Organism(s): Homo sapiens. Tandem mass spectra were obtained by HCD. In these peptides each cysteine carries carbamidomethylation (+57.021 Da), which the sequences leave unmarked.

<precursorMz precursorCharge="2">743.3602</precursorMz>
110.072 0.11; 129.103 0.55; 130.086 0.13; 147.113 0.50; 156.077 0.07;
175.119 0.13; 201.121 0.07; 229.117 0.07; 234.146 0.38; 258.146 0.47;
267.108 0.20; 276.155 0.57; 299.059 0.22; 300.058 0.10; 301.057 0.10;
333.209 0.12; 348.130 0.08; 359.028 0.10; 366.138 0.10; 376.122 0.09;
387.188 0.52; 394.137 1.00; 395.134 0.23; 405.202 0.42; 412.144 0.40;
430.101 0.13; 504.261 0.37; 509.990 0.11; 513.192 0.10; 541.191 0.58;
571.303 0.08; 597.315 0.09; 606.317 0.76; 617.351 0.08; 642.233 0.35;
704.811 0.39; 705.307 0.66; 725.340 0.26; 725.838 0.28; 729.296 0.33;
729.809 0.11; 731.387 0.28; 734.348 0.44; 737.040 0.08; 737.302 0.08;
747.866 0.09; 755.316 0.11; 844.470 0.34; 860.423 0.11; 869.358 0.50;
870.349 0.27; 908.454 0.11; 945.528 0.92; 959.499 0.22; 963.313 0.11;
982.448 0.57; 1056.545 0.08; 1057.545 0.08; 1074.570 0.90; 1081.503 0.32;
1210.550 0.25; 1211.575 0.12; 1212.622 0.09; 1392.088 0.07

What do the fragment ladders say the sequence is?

At charge 2+, a precursor m/z of 743.3602 gives a neutral mass of 1484.706 Da.

y fragments, read from the C-terminus, starting with one water and one proton (19.018):
y1 147.113: +128.095 = K
y2 276.155: +129.042 = E
y3 405.202: +129.047 = E
y4 504.261: +99.059 = V
y5 617.351: +113.090 = L/I
y6 731.387: +114.036 = N
y7 844.470: +113.083 = L/I
y8 945.528: +101.058 = T
y9 1074.570: +129.042 = E
From the last y ion to the intact peptide (MH+): 411.14 = residues not identified by this step

b series, N-terminal residue first, counted from a proton (1.007):
b? 541.191: +540.184 = residues not identified by this step
b? 869.358: +328.167 = residues not identified by this step
b? 982.448: +113.090 = L/I
b? 1210.550: +228.102 = perhaps D + L/I, or E + V, or M + P, or N + N (order unknown)
Interval from the last b ion to the full peptide (MH+ less H2O): 257.15 = perhaps E + K, or R + T (order unknown)

What the steps support is (411.14 Da)ETLNLVEEK; they leave the rest open. L is written for L/I.

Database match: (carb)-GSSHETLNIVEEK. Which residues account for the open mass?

The gap of 411.14 is (carb)-GSSH, calculated 411.150.
Whole peptide: calculated 1484.711 Da, measured 1484.706.

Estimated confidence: very likely
Labelled peaks: 945.528 is y8, 1074.570 is y9, 606.317 is y10 2+, 541.191 is b5, 276.155 is y2, 982.448 is b9, 129.103 is y1-H2O, 387.188 is y3-H2O, 147.113 is y1, 869.358 is b8, 258.146 is y2-H2O, 734.348 is p-H2O 2+, 405.202 is y3, 504.261 is y4, 844.470 is y7, 731.387 is y6, 1210.550 is b11, 267.108 is int. HE, 130.086 is y1-NH3, 110.072 is H immonium, 597.315 is y10-H2O 2+, 617.351 is y5, 1057.545 is y9-NH3, 1056.545 is y9-H2O, 201.121 is int. VE-CO, 229.117 is int. VE